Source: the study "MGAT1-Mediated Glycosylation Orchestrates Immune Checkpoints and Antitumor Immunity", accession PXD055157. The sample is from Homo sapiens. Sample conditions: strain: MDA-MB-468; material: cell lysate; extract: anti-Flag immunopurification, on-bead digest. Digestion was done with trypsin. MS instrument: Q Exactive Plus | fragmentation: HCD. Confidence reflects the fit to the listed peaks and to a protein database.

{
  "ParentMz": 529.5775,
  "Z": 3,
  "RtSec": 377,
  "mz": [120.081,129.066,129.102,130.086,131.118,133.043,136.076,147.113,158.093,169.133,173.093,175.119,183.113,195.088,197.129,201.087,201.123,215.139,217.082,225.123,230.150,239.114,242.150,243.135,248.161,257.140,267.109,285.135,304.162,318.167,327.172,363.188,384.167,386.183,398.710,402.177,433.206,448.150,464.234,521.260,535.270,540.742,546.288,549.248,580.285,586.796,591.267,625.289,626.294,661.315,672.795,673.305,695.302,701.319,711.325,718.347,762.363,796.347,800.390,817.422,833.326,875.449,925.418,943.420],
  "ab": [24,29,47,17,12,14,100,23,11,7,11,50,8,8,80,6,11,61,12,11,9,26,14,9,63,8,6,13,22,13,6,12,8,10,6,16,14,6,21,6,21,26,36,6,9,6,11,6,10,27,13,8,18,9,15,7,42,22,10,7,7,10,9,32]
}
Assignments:
147.113	y1+ +K
248.161	y2+ +T
363.188	y3+ +D
464.234	y4+ +T
535.270	y5+ +A
695.302	y6+ +C[Carbamidomethyl]
796.347	y7+ +T
943.420	y8+ +F
540.742	y9++ +H
591.267	y10++ +T
672.795	y11++ +Y
243.135	b2+ +EI
129.102	y1-H2O+
130.086	y1-NH3+
230.150	y2-H2O+
173.093	y3-H2O++
225.123	b2-H2O+
626.294	b5-H2O+
215.139	a2+
217.082	int TD
239.114	int TH
257.140	int HF-CO
285.135	int HF
384.167	int YTH-H2O
386.183	int THF
402.177	int YTH
448.150	int C[Carbamidomethyl]ATD
549.248	int YTHF
120.081	immonium F
133.043	immonium C(cam)
136.076	immonium Y
Sequences that fit:
* EIYTHFTC[Carbamidomethyl]ATDTK 0.99
PTMs: carbamidomethylation on C8 | Chemical formula: C69H103N17O24S | Theoretical neutral mass: 1585.7083 Da | Backbone bonds with an ion: 11 of 12 | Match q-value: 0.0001 | Observed mass: 1585.711 Da | Residues the ladder does not order: E1-I2